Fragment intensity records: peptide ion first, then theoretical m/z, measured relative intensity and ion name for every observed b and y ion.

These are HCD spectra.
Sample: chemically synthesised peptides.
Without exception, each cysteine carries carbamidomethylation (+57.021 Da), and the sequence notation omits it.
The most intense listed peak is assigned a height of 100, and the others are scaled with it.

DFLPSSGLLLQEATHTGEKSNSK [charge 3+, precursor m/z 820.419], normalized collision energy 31
(147.1128, 3) = y1
(234.1448, 2) = y2
(263.1026, 53) = b2
(376.1867, 5) = b3
(435.2198, 6) = y4
(563.3148, 3) = y5
(580.2888, 3) = y11^2
(644.8101, 3) = y12^2
(708.8393, 3) = y13^2
(749.3788, 7) = y7
(765.3813, 10) = y14^2
(821.9234, 9) = y15^2
(850.4265, 5) = y8
(878.4654, 2) = y16^2
(906.9761, 10) = y17^2
(930.4931, 3) = b9
(950.4922, 19) = y18^2
(987.4854, 9) = y9
(994.0082, 21) = y19^2
(1042.5345, 100) = y20^2
(1088.5331, 6) = y10
(1099.0765, 4) = y21^2
(1159.5702, 6) = y11
(1288.6128, 5) = y12
(1416.6714, 6) = y13
(1529.7554, 5) = y14

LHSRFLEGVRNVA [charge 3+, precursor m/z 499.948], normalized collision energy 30
(247.6453, 1) = b4^2
(251.1503, 23) = b2
(321.1795, 3) = b5^2
(377.7216, 4) = b6^2
(442.2429, 6) = b7^2
(459.2674, 2) = y4
(494.2834, 13) = b4
(558.3358, 1) = y5
(580.8304, 3) = y10^2
(615.3573, 14) = y6
(624.3464, 100) = y11^2
(641.3518, 2) = b5
(655.3598, 5) = b11^2
(692.8759, 31) = y12^2
(704.8940, 1) = b12^2
(744.3999, 8) = y7
(857.4839, 1) = y8
(1004.5524, 1) = y9

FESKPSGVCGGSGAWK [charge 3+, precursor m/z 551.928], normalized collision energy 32
(147.1128, 25) = y1
(277.1183, 36) = b2
(333.1921, 27) = y2
(364.1503, 5) = b3
(404.2292, 6) = y3
(411.6818, 31) = y8^2
(416.7136, 3) = b8^2
(461.2507, 15) = y4
(492.2453, 5) = b4
(548.2827, 15) = y5
(581.7691, 73) = y12^2
(605.3042, 27) = y6
(645.8166, 8) = y13^2
(662.3256, 100) = y7
(676.3301, 3) = b6
(689.3326, 47) = y14^2
(733.3515, 27) = b7
(753.8539, 15) = y15^2
(822.3563, 73) = y8
(832.4199, 28) = b8
(921.4247, 4) = y9
(978.4462, 9) = y10
(1065.4781, 10) = y11
(1162.5310, 49) = y12